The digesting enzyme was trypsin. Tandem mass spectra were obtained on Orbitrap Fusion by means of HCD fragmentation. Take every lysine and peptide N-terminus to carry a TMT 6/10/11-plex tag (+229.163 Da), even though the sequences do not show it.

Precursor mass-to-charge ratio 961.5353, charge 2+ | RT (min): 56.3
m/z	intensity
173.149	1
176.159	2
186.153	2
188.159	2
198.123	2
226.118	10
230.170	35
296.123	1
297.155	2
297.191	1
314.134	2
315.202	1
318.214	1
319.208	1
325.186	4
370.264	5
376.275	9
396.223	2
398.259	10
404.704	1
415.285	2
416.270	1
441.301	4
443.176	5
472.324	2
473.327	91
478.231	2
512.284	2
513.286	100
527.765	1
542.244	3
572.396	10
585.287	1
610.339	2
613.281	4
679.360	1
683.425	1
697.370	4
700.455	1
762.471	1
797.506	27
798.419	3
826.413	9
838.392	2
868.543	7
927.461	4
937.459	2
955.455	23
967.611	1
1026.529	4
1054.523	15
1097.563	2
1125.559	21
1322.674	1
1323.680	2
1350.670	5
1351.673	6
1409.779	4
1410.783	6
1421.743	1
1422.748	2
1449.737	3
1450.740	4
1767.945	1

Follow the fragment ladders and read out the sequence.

Precursor m/z = 961.5353, charge = 2+, neutral mass = 1921.056 Da.

Start at 19.018 (water plus a proton) and follow the y series from the C-terminus:
y1 376.275: +357.257 = K(+229.16)
y2 473.327: +97.052 = P
y3 572.396: +99.069 = V
y4 700.455: +128.059 = Q
y5 797.506: +97.051 = P
y6 868.543: +71.037 = A
y7 967.611: +99.068 = V
y ion 1409.779: +442.168 = a gap that this step does not resolve
Interval from the last y ion to the full peptide (MH+): 512.28 = possibly P + W, after taking off the terminal +229.16

b ions in order from the N-terminus, measured from a proton (1.007):
b2 398.259: +397.252 = possibly A + P, after taking off the terminal +229.16
b3 513.286: +115.027 = D
b4 610.339: +97.053 = P
b5 697.370: +87.031 = S
b6 826.413: +129.043 = E
b7 955.455: +129.042 = E
b8 1054.523: +99.068 = V
b9 1125.559: +71.036 = A
b11 1350.670: +225.111 = possibly P + Q
b12 1449.737: +99.067 = V
MH+ - H2O - last b ion: 454.32 = possibly K(+229.16) + P

Reading, N- to C-terminus: <397.252>DPSEEVAPQVPK (unresolved stretches are given as masses).

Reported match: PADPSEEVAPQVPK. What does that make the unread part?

397.252 Da is (tmt)-PA, whose residues add up to 397.253.
The whole peptide comes to 1921.056 Da, against 1921.056 measured.

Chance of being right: 0.99
Fragment assignments: 376.275 (y1+), 473.327 (y2+), 572.396 (y3+), 700.455 (y4+), 797.506 (y5+), 868.543 (y6+), 967.611 (y7+), 1409.779 (y11+), 798.419 (y13++), 398.259 (b2+), 513.286 (b3+), 610.339 (b4+), 697.370 (b5+), 826.413 (b6+), 955.455 (b7+), 1054.523 (b8+), 1125.559 (b9+), 1350.670 (b11+), 1449.737 (b12+), 683.425 (y4-NH3+), 679.360 (b5-H2O+), 370.264 (a2+), 927.461 (a7+), 1026.529 (a8+), 1097.563 (a9+), 1322.674 (a11+), 1421.743 (a12+), 198.123 (int PQ-CO), 226.118 (int PQ), 296.123 (int PSE-H2O), 297.155 (int APQ), 314.134 (int PSE), 325.186 (int PQV), 396.223 (int VAPQ), 443.176 (int PSEE), 542.244 (int PSEEV), 613.281 (int PSEEVA), 230.170 (whole tag), 1323.680 (a11+ iso1), 1351.673 (b11+ iso1), 1410.783 (y11+ iso1), 1422.748 (a12+ iso1), 1450.740 (b12+ iso1)